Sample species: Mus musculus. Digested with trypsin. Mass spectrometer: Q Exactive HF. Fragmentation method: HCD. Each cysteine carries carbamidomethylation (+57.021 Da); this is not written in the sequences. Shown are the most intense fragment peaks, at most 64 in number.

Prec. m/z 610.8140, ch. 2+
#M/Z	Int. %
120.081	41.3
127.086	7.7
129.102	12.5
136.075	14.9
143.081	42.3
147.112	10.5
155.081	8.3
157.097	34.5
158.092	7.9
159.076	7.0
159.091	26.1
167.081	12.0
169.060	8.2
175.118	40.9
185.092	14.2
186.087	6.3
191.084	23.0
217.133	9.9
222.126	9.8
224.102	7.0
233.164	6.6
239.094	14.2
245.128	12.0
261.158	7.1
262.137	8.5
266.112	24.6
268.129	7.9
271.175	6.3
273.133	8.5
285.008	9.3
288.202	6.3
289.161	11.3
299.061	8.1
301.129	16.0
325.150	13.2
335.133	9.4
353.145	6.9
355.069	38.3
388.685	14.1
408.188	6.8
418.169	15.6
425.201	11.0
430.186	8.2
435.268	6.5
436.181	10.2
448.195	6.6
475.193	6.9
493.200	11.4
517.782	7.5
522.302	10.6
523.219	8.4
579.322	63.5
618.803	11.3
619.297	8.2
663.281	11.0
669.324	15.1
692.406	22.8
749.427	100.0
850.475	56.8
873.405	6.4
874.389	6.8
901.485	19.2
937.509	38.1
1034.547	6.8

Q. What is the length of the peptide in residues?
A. Residue count: 12.

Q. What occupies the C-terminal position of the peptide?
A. R (arginine).

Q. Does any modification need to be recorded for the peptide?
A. Nope.

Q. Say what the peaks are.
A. 120.081 -> imm. F; 127.086 -> internal GP-CO; 155.081 -> internal GP; 157.097 -> internal PS-CO; 158.092 -> y1-NH3; 159.076 -> a2; 167.081 -> internal PS-H2O; 169.060 -> b2-H2O; 175.118 -> y1; 185.092 -> internal PS; 233.164 -> internal FL-CO; 261.158 -> internal FL; 266.112 -> b3-H2O; 271.175 -> y2-NH3; 288.202 -> y2; 353.145 -> b4-H2O; 435.268 -> y3; 517.782 -> y10^2; 522.302 -> y4; 579.322 -> y5; 692.406 -> y6; 749.427 -> y7; 850.475 -> y8; 937.509 -> y9

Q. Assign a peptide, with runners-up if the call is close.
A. EGPSTGLGSFLR
Confidence in the match: almost certain

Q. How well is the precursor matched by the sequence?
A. A theoretical m/z of 610.8171 puts the error at -5.1 ppm.

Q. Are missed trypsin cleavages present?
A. None present.

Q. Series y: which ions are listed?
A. y1, y2, y3, y4, y5, y6, y7, y8, y9 and y10.